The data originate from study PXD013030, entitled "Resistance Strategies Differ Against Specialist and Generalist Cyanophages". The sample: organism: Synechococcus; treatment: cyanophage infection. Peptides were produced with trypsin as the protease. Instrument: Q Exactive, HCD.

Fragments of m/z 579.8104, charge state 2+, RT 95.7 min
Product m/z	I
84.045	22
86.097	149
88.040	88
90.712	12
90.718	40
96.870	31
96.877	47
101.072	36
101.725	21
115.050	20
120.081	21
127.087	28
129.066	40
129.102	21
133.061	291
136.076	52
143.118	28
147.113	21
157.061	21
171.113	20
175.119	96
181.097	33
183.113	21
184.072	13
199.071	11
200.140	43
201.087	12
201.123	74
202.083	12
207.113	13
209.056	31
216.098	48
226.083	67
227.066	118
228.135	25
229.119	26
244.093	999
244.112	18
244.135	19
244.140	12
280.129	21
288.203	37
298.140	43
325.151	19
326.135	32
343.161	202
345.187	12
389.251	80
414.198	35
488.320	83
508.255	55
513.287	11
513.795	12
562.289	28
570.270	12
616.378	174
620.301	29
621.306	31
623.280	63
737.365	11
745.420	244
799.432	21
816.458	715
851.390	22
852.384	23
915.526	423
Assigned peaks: 175.12 y1, 288.20 y2, 389.25 y3, 488.32 y4, 616.38 y5, 745.42 y6, 816.46 y7, 915.53 y8, 244.09 b2, 343.16 b3, 414.20 b4, 799.43 y7-NH3, 513.29 y9-H2O++, 226.08 b2-H2O, 227.07 b2-NH3, 325.15 b3-H2O, 326.14 b3-NH3, 88.04 a1, 216.10 a2, 143.12 int(VA-CO), 171.11 int(VA), 183.11 int(VT-H2O), 200.14 int(QV-CO), 201.09 int(AE), 201.12 int(VT), 228.14 int(QV), 84.05 imm. E-H2O, 86.10 imm. L/I, 101.07 imm. Q
Hits: {"DQVAEQVTLR": "confident, 99%"}
Precursor error: +1.9 ppm; Bond coverage: 8 of 9; Precursor neutral mass: 1157.606 Da; Stretches of unproven order: D1-Q2